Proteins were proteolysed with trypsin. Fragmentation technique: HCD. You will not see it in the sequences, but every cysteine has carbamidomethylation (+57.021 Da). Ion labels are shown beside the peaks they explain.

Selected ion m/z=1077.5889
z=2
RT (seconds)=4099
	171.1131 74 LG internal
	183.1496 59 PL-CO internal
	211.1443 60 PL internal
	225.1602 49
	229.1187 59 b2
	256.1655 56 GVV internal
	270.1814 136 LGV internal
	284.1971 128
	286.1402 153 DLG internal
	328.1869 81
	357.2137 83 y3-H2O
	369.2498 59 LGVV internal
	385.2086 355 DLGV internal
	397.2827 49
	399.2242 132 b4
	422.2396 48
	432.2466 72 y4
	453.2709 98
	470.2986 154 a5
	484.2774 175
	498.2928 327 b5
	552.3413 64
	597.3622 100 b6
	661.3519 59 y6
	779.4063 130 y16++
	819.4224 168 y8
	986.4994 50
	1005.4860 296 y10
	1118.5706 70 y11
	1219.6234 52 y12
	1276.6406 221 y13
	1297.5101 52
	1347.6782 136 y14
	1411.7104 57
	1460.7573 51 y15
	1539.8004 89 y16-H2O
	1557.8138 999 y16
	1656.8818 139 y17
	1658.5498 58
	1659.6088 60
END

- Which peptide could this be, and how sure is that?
  LDLGVVPLAGTIGEGTTQGLDK
Conf.: very strong

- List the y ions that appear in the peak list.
  y4, y6, y8, y10, y11, y12, y13, y14, y15, y16 and y17.

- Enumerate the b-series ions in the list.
  b2, b4, b5 and b6.

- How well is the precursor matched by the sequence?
  m/z calculated: 1077.5863. Resulting error: +2.5 ppm.